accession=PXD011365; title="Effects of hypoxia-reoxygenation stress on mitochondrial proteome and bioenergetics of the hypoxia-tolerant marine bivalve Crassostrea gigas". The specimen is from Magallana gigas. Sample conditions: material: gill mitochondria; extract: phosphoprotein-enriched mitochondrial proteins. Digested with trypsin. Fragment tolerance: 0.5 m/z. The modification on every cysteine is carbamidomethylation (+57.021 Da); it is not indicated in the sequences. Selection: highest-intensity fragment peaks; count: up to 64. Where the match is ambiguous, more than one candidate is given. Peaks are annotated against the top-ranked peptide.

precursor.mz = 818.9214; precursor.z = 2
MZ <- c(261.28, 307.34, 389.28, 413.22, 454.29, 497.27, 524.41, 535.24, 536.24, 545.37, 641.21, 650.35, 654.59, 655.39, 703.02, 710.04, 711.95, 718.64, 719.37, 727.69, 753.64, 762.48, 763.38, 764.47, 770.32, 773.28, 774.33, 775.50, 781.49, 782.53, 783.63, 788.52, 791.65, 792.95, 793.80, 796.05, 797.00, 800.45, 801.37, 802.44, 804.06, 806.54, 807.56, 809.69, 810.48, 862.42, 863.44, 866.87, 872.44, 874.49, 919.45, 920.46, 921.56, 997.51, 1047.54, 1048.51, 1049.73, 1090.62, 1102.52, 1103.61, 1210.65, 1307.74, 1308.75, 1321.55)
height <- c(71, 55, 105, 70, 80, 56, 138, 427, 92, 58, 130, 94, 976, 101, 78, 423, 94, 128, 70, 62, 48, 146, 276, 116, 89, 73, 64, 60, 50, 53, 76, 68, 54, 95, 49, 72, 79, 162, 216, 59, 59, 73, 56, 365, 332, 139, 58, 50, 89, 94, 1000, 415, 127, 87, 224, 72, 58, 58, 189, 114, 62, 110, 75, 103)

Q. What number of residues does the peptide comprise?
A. Length: 14 residues.

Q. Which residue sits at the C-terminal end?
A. R = arginine.

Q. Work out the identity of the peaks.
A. [(524.41, "y_9++"), (535.24, "y_4+"), (536.24, "y_4+ 13C"), (650.35, "y_5+"), (654.59, "y_11++"), (710.04, "y_12-H2O++"), (762.48, "y_13++"), (763.38, "y_6+"), (764.47, "y_6+ 13C"), (809.69, "p-H2O++"), (862.42, "y_7+"), (863.44, "y_7+ 13C"), (874.49, "b_8+"), (919.45, "y_8+"), (920.46, "y_8+ 13C"), (1047.54, "y_9+"), (1048.51, "y_9+ 13C"), (1102.52, "b_10+"), (1103.61, "b_10+ 13C"), (1210.65, "y_10+"), (1307.74, "y_11+"), (1308.75, "y_11+ 13C")]

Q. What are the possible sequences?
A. LSEPYKGVIDCTVR
Est. probability: 99%

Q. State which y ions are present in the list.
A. y4, y5, y6, y7, y8, y9, y10, y11 and y13.

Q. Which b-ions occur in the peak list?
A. b8 and b10.